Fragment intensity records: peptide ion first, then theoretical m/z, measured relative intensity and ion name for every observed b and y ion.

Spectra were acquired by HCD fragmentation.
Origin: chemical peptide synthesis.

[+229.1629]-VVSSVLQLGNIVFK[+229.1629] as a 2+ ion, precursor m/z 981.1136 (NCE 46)
(329.239,100) b1
(376.276,37) y1
(428.307,51) b2
(515.339,47) b3
(523.344,40) y2
(602.371,80) b4
(622.413,19) y3
(701.440,55) b5
(735.497,5) y4
(814.524,31) b6
(849.540,2) y5
(906.561,6) y6
(942.582,18) b7
(1019.645,2) y7
(1055.666,2) b8
(1112.688,2) b9
(1226.731,2) b10

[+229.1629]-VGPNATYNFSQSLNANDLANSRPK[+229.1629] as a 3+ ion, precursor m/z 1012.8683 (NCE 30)
(329.239,60) b1
(376.276,60) y1
(386.260,20) b2
(473.328,60) y2
(507.816,100) y7++
(668.393,40) b5
(769.441,60) b6
(814.950,20) y13++
(901.542,20) y6
(932.504,20) b7
(1014.626,40) y7
(1046.547,60) b8
(1193.615,40) b9
(1243.696,20) y9
(1280.647,20) b10
(1314.733,20) y10
(1428.776,40) y11

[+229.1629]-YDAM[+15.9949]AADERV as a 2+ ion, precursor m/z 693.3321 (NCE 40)
(118.086,1) y1
(274.187,21) y2
(393.234,14) b1
(403.230,100) y3
(508.260,47) b2
(518.257,2) y4
(579.298,19) b3
(589.294,4) y5
(634.793,1) b9++
(660.331,8) y6
(726.333,5) b4
(868.407,1) b6
(983.434,3) b7
(993.431,3) y9

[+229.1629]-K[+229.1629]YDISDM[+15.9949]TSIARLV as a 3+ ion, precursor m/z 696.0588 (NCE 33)
(433.263,100) b3++
(489.805,12) b4++
(533.321,6) b5++
(590.834,56) b6++
(658.425,19) y6
(758.392,6) b9++
(759.472,6) y7
(1221.651,6) y11

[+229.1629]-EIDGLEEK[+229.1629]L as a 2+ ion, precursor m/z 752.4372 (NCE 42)
(132.102,3) y1
(359.213,61) b1
(459.279,4) y6++
(472.297,40) b2
(489.360,37) y2
(587.324,100) b3
(618.402,26) y3
(644.345,26) b4
(686.890,11) b8++
(747.445,18) y4
(757.429,22) b5
(860.529,6) y5
(886.472,25) b6
(917.551,33) y6
(1015.515,16) b7
(1032.578,17) y7

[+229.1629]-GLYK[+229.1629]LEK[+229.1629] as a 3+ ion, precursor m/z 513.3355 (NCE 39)
(287.192,38) b1
(376.276,100) y1
(400.276,44) b2
(460.802,45) b4++
(488.334,30) y4++
(505.318,58) y2
(517.344,24) b5++
(563.339,26) b3
(569.865,47) y5++
(581.865,50) b6++
(618.402,60) y3
(626.407,21) y6++

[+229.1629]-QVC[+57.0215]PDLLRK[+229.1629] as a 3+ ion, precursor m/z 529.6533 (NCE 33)
(323.234,1) y3++
(358.229,10) b1
(376.276,11) y1
(379.776,100) y4++
(457.297,10) b2
(485.816,3) y6++
(565.831,5) y7++
(606.342,4) b8++
(615.366,32) y8++
(617.328,12) b3
(829.408,31) b5
(942.492,3) b6
(970.625,1) y6

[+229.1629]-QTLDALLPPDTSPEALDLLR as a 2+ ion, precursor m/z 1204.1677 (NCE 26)
(175.119,3) y1
(358.229,4) b1
(401.287,8) y3
(459.276,2) b2
(516.314,1) y4
(572.361,5) b3
(687.387,20) b4
(700.435,3) y6
(712.375,1) y13++
(758.425,6) b5
(871.509,23) b6
(926.531,4) y8
(984.593,100) b7
(1013.563,2) y9
(1114.610,9) y10
(1229.637,2) y11
(1293.725,5) b10
(1326.690,2) y12
(1423.743,56) y13
(1536.827,3) y14
(1720.948,3) y16

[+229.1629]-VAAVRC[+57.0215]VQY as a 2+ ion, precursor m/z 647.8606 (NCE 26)
(182.081,7) y1
(310.140,14) y2
(329.239,35) b1
(363.745,13) b5++
(400.276,15) b2
(443.760,13) b6++
(471.313,12) b3
(493.294,14) b7++
(557.324,100) b8++
(570.381,11) b4
(824.408,8) y6
(895.445,21) y7
(966.483,82) y8
(985.581,11) b7

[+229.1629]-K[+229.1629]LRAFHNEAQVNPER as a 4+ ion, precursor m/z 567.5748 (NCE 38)
(175.119,63) y1
(201.111,4) y3++
(294.218,3) b1++
(304.162,4) y2
(401.214,44) y3
(404.597,32) b6+++
(428.810,3) b3++
(442.612,76) b7+++
(464.329,3) b4++
(485.626,100) b8+++
(509.305,60) b9+++
(515.257,39) y4
(537.863,14) b5++
(551.991,26) b10+++
(606.393,38) b6++
(614.326,44) y5
(663.414,16) b7++
(727.935,26) b8++
(742.384,32) y6
(763.454,24) b9++
(813.421,26) y7
(827.483,14) b10++
(942.464,8) y8

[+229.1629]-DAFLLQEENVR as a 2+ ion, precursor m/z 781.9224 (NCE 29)
(175.119,67) y1
(345.197,100) b1
(388.230,67) y3
(416.234,33) b2
(517.273,33) y4
(563.303,67) b3
(676.387,67) b4
(789.471,67) b5
(1218.648,33) y10

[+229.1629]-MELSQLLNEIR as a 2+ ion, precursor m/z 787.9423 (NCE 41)
(175.119,76) y1
(288.203,87) y2
(361.211,37) b1
(379.232,1) y6++
(417.246,7) y3
(490.253,77) b2
(531.289,11) y4
(543.319,1) y9++
(603.337,41) b3
(644.373,14) y5
(690.369,36) b4
(757.457,10) y6
(818.428,100) b5
(885.515,8) y7
(931.512,55) b6
(972.547,24) y8
(1044.596,17) b7
(1085.631,28) y9
(1158.639,9) b8
(1214.674,22) y10
(1287.682,7) b9